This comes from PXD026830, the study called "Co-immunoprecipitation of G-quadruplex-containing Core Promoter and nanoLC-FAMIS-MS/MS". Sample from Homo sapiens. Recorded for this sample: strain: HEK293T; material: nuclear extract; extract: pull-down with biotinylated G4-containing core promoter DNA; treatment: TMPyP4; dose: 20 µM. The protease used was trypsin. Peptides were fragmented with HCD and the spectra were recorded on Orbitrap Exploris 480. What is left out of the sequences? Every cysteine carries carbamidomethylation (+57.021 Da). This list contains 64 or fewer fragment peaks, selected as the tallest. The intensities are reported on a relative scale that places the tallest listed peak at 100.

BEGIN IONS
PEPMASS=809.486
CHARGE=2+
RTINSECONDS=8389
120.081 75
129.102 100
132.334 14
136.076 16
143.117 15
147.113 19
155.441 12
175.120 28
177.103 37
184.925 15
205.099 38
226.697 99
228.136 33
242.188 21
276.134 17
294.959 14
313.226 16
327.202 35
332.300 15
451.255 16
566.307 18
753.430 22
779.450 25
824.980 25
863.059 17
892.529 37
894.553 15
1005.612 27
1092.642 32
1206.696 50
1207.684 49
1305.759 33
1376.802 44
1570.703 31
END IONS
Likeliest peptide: LKAVNSIISIVFGTR
Est. probability: 0.99
Molecular formula: C74H128N20O20; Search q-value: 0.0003; From protein: Transcription elongation factor, mitochondrial (TEFM, Q96QE5); Position in protein: 164-178; Precursor neutral mass: 1616.957 Da; Order not fixed by the main ion series: L1-K2, S9-T14
Peaks accounted for: 120.081 = imm F, 175.120 = y1, 242.188 = b2, 313.226 = b3, 779.450 = y7, 892.529 = y8, 1005.612 = y9, 1092.642 = y10, 1206.696 = y11, 1305.759 = y12, 1376.802 = y13